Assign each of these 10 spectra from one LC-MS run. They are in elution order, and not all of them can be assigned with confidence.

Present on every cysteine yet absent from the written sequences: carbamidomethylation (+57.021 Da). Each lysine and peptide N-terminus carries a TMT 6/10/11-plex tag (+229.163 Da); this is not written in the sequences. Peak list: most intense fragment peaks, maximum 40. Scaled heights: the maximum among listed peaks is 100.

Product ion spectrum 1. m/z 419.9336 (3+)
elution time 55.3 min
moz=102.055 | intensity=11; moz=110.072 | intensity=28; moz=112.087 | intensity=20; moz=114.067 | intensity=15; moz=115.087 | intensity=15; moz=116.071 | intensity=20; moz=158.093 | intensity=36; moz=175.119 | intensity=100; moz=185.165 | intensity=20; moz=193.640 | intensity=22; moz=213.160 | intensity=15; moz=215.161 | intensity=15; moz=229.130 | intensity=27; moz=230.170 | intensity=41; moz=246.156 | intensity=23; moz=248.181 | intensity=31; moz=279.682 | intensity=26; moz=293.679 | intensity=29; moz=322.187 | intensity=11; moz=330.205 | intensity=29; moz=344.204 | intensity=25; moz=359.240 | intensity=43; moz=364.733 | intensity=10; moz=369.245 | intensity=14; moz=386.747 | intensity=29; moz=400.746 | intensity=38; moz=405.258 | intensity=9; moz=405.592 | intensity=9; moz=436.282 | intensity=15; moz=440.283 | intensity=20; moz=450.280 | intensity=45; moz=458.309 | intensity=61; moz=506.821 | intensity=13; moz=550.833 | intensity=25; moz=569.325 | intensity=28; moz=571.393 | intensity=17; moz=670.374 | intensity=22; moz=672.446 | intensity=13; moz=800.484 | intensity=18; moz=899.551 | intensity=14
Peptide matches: not identified
Neutral mass: 1256.779 Da

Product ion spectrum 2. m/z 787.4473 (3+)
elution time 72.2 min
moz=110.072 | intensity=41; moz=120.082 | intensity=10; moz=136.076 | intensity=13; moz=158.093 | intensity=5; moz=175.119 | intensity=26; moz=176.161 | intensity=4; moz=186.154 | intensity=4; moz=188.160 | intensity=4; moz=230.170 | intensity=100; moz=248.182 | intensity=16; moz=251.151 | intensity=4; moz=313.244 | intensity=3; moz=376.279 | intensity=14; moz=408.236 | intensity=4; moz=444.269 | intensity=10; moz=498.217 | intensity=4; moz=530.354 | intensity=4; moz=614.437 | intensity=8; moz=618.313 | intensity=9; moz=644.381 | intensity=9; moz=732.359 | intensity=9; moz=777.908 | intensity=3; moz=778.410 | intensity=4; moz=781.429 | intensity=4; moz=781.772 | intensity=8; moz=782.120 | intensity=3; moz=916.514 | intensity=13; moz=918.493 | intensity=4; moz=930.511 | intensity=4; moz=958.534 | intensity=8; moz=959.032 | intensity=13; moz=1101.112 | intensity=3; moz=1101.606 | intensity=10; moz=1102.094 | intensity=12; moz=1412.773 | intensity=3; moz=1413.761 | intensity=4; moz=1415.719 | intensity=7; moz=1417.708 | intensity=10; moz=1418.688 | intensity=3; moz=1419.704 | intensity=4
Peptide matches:
1. VDLSFRPAQSLPASHVHLR isolated at M+1 | 90%
Calculated monoisotopic mass: 2358.3123 Da; Protein's organism: Felis catus; Neutral mass: 2359.320 Da (M+1 peak)
Annotated peaks: 175.119 y(1) | 916.514 y(8) | 1412.773 y(13) | 958.534 y(17)++ | 444.269 b(2) | 644.381 b(4) | 918.493 b(15)++ | 158.093 y(1)-NH3 | 408.236 y(3)-NH3 | 959.032 b(16)-H2O++ | 781.429 precursor-NH3+++ | 110.072 imm(H) | 120.082 imm(F) | 230.170 whole tag

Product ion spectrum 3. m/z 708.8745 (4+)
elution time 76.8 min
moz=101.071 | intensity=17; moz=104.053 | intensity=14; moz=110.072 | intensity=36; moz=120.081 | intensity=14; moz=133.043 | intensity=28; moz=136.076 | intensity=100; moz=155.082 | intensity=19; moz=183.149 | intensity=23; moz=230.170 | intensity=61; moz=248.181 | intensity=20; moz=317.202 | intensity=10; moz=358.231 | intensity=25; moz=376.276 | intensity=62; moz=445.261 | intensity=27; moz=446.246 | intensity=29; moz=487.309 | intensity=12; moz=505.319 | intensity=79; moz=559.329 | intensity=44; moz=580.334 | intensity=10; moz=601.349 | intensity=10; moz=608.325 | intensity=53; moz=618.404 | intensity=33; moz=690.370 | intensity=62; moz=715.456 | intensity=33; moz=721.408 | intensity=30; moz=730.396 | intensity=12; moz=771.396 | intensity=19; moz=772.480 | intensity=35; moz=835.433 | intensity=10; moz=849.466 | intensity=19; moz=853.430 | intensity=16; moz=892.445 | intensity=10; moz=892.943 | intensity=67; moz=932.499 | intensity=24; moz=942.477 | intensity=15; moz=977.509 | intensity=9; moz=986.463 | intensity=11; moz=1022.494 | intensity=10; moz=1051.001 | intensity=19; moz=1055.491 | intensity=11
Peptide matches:
1. SEIMYSDEKQDVCGP[+15.9949]LEK isolated at M+1 | 90%
Calculated monoisotopic mass: 2830.4337 Da; Neutral mass: 2831.469 Da (M+1 peak)
Annotated peaks: 376.276 y(1) | 505.319 y(2) | 618.404 y(3) | 317.202 b(1) | 446.246 b(2) | 559.329 b(3) | 690.370 b(4) | 853.430 b(5) | 1055.491 b(7) | 771.396 b(9)++ | 835.433 b(10)++ | 892.943 b(11)++ | 942.477 b(12)++ | 1022.494 b(13)++ | 1051.001 b(14)++ | 487.309 y(2)-H2O | 601.349 int. KQD | 730.396 int. DEKQ | 101.071 imm(Q) | 104.053 imm(M) | 133.043 imm(C(cam)) | 136.076 imm(Y) | 230.170 whole tag

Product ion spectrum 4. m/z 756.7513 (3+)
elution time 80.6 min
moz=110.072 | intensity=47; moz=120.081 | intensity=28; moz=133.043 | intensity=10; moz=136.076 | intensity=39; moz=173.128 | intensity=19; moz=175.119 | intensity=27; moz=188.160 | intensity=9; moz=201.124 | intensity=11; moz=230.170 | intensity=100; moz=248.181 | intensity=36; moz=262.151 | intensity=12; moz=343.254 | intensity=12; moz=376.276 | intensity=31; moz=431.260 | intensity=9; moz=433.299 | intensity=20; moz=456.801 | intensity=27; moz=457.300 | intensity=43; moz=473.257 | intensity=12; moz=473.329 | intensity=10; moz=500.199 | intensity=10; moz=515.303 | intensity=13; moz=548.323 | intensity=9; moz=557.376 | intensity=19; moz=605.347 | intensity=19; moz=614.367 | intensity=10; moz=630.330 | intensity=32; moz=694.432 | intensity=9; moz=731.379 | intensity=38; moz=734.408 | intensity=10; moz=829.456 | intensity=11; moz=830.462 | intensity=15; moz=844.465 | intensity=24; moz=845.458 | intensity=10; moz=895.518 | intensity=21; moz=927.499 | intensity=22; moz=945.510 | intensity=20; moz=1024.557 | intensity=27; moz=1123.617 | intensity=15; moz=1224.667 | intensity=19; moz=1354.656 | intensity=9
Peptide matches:
1. PSTDTLTVTVENSHGLLVR | 99%
Calculated monoisotopic mass: 2267.2324 Da; Protein's organism: Felis catus; Neutral mass: 2267.232 Da
Annotated peaks: 175.119 y(1) | 557.376 y(5) | 694.432 y(6) | 895.518 y(8) | 1024.557 y(9) | 1123.617 y(10) | 1224.667 y(11) | 515.303 b(3) | 630.330 b(4) | 731.379 b(5) | 844.465 b(6) | 945.510 b(7) | 927.499 b(7)-H2O | 110.072 imm(H) | 230.170 whole tag

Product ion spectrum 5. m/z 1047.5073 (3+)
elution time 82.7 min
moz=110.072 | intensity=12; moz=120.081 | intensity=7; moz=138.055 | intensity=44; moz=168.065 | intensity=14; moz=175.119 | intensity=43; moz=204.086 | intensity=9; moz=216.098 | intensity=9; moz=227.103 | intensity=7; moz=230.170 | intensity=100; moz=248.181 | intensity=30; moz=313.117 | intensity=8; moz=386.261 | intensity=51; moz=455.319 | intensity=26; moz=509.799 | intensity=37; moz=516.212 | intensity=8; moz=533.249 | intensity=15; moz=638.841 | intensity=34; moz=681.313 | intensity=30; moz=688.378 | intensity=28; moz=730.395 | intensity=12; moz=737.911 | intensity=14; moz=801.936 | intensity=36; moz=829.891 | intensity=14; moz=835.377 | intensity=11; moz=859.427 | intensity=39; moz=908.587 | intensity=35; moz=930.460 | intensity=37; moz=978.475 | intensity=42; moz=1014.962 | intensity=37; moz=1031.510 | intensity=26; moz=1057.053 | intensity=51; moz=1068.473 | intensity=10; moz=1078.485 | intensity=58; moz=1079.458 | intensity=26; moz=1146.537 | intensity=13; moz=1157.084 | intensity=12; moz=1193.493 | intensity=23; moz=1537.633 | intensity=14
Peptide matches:
1. TTGGKDEEVVQCLADGWSSQPTCR isolated at M+1 | 75%
2. TTGGKDEEVVQ[+0.9840]CLADGWSSQPTCR | 15%
Protein's organism: Felis catus; Neutral mass: 3139.500 Da (M+1 peak)
Annotated peaks for the leading candidate: 175.119 y(1) | 533.249 y(4) | 835.377 y(7) | 1078.485 y(9) | 1193.493 y(10) | 1537.633 y(13) | 509.799 b(6)++ | 638.841 b(8)++ | 688.378 b(9)++ | 737.911 b(10)++ | 801.936 b(11)++ | 1031.510 b(15)++ | 216.098 int. TGG | 230.170 whole tag

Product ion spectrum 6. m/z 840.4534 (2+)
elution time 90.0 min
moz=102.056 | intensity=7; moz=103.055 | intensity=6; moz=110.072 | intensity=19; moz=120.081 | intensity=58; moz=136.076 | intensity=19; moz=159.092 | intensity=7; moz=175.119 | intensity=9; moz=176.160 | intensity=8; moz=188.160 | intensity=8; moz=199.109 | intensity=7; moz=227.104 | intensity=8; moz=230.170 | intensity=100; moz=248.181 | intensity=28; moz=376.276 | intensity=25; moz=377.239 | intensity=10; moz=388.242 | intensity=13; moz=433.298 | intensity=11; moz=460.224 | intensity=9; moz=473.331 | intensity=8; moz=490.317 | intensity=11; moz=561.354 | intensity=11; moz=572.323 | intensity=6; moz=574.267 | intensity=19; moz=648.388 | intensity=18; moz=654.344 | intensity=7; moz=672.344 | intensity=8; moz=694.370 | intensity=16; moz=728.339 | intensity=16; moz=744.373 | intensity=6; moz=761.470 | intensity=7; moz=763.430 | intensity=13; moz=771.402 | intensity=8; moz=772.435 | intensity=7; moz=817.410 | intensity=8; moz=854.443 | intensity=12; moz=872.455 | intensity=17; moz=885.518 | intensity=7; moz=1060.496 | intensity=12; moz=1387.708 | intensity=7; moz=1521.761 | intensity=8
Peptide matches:
1. FGYGYVSGWGK isolated at M+1 | 99%
Calculated monoisotopic mass: 1677.8921 Da; Protein's organism: Felis catus; Neutral mass: 1678.892 Da (M+1 peak)
Annotated peaks: 376.276 y(1) | 433.298 y(2) | 763.430 y(5) | 377.239 b(1) | 654.344 b(4) | 817.410 b(5) | 120.081 imm(F) | 136.076 imm(Y) | 159.092 imm(W) | 230.170 whole tag

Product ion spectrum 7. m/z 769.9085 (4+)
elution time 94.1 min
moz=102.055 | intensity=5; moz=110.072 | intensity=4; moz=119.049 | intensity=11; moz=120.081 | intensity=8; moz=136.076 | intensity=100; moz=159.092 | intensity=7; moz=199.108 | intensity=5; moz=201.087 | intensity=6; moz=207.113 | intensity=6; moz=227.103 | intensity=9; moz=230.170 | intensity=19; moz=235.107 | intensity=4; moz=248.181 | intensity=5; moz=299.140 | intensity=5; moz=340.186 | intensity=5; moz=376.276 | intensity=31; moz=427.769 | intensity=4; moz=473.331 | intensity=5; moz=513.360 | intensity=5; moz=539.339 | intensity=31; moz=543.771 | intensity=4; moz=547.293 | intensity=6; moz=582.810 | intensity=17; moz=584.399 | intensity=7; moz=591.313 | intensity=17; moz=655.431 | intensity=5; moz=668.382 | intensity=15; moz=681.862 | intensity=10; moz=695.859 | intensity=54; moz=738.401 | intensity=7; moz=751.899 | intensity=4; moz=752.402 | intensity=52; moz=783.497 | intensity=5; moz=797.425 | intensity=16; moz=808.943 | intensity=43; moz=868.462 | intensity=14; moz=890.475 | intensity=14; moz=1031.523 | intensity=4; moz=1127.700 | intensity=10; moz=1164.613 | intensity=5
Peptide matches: unassigned
Neutral mass: 3075.605 Da

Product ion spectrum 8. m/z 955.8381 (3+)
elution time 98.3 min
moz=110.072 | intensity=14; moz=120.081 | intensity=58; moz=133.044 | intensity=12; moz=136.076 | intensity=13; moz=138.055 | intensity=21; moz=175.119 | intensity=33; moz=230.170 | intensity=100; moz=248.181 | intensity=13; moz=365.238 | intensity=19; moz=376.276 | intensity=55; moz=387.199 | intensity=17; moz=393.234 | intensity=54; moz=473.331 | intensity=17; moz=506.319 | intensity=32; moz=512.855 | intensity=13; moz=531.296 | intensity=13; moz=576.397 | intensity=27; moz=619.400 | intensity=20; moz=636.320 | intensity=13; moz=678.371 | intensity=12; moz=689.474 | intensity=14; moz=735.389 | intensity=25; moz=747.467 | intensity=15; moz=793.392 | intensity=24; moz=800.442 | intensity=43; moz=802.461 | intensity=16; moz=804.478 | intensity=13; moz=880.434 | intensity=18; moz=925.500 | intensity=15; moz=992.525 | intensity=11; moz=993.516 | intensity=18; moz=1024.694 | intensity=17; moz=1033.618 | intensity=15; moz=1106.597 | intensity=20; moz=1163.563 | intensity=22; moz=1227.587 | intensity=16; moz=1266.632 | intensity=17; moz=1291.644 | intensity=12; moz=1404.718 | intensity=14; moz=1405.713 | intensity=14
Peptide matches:
1. EATFN[+0.9840]SLLCPPDTGVSEQLSLK | 99%
Calculated monoisotopic mass: 2864.4883 Da; Protein's organism: Felis catus; Neutral mass: 2864.492 Da
Annotated peaks: 376.276 y(1) | 576.397 y(3) | 689.474 y(4) | 1033.618 y(7) | 800.442 y(13)++ | 531.296 b(3) | 678.371 b(4) | 793.392 b(5) | 880.434 b(6) | 993.516 b(7) | 1106.597 b(8) | 1266.632 b(9) | 120.081 imm(F) | 133.044 imm(C(cam)) | 230.170 whole tag

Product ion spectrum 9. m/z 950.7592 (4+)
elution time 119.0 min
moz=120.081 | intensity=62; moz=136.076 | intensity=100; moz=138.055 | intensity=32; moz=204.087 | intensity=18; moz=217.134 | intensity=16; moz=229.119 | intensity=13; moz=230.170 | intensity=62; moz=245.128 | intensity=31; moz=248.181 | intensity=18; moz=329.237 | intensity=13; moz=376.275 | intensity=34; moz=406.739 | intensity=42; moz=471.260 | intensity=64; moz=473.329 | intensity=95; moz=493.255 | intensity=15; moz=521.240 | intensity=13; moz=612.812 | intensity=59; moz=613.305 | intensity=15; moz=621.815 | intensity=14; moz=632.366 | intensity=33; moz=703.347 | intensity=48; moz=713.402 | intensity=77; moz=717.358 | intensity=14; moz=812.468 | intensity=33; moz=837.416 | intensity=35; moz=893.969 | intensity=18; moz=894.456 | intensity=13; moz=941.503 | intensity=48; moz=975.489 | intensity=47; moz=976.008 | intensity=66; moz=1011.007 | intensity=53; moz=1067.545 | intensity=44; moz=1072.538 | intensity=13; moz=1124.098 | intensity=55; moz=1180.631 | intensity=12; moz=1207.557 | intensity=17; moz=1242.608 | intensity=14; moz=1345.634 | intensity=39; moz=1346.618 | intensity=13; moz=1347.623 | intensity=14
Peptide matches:
1. APSVEVEM[+15.9949]TSYLLLAYLTARPTPSSEDLSVASR isolated at M+1 | 90%
Calculated monoisotopic mass: 3797.9600 Da; Protein's organism: Felis catus; Neutral mass: 3799.008 Da (M+1 peak)
Annotated peaks: 632.366 y(6) | 1345.634 y(13) | 837.416 y(16)++ | 893.969 y(17)++ | 975.489 y(18)++ | 1011.007 y(19)++ | 1067.545 y(20)++ | 1124.098 y(21)++ | 1180.631 y(22)++ | 1072.538 y(29)+++ | 713.402 b(5) | 812.468 b(6) | 941.503 b(7) | 245.128 y(2)-NH3 | 136.076 imm(Y)

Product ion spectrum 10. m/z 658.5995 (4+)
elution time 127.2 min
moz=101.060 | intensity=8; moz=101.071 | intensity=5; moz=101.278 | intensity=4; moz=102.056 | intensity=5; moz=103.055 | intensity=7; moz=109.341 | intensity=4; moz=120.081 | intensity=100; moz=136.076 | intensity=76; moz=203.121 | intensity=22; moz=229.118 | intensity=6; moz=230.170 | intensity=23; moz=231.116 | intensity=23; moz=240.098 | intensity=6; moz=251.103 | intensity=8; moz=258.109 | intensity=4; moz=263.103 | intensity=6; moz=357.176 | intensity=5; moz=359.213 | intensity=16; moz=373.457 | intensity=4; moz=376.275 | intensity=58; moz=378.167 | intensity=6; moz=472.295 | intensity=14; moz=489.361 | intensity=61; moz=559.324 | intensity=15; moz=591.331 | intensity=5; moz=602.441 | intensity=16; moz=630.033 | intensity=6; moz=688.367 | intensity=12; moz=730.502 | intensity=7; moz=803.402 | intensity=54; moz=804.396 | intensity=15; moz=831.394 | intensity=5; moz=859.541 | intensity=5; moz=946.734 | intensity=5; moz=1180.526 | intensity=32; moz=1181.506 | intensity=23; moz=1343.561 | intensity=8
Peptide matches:
1. ELSEDFDDYVMVVEQIIK isolated at M+1 | 99%
Calculated monoisotopic mass: 2629.3603 Da; Protein's organism: Felis catus; Neutral mass: 2630.369 Da (M+1 peak)
Annotated peaks: 376.275 y(1) | 489.361 y(2) | 602.441 y(3) | 730.502 y(4) | 859.541 y(5) | 359.213 b(1) | 472.295 b(2) | 559.324 b(3) | 688.367 b(4) | 803.402 b(5) | 1180.526 b(8) | 1343.561 b(9) | 203.121 int. VM-CO | 229.118 int. VE | 231.116 int. VM | 240.098 int. EQ-H2O | 258.109 int. EQ | 263.103 int. DF | 357.176 int. VEQ | 378.167 int. DYV | 101.071 imm(Q) | 102.056 imm(E) | 120.081 imm(F) | 136.076 imm(Y) | 230.170 whole tag

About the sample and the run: Species sampled: Felis catus. The study looks for serum protein biomarkers of feline primary cardiomyopathy with congestive heart failure. Serum from cats with cardiomyopathy and congestive heart failure, cats with asymptomatic cardiomyopathy and healthy cats was compared by TMT-based quantitative proteomics. Each run is a TMT sixplex pool of five samples plus a pooled internal standard. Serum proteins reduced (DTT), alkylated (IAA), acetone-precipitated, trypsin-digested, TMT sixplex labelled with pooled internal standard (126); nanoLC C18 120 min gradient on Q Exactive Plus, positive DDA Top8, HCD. Conditions of this sample: material: serum. Proteolysis was carried out with trypsin.